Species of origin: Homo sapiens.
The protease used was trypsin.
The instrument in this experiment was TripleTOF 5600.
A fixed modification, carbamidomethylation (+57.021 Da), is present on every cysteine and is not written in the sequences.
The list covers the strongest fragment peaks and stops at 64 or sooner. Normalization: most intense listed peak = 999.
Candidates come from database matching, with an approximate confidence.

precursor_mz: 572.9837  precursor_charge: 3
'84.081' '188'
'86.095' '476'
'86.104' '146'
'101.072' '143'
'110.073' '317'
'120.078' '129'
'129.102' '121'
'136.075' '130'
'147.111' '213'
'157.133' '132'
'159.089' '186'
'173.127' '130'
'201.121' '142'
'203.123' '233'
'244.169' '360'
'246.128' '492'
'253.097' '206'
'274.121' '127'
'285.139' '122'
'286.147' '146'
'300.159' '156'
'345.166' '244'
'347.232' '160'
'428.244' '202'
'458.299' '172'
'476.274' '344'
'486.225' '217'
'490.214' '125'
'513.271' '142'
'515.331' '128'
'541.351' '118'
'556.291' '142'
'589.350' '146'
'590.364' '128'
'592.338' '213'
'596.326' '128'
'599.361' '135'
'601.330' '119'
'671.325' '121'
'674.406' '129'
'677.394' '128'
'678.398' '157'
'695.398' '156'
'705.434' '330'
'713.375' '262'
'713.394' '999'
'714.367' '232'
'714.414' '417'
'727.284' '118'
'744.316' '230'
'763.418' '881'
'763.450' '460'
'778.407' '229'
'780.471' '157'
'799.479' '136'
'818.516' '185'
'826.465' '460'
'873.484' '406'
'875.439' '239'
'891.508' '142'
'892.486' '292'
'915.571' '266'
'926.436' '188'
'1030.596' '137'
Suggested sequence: KGIELGDIQSSIESIK (0.99)
Modifications: none
Matched intensity: 27%
Cleavages seen: 8 of 15
From protein: Oxysterol-binding protein-related protein 8 (OSBPL8, Q9BZF1)
Order not shown by the fragments: K1-E4, L5-D7, S14-I15
Assignments:
- y1, 147.111
- y3, 347.232
- y4, 476.274
- y5, 589.350
- y7, 763.418
- b4, 428.244
- b7, 713.375
- b8, 826.465
- y1-18, 129.102
- y8-18, 873.484
- b11-17(2+), 556.291
- imm. K-17, 84.081
- imm. L/I, 86.095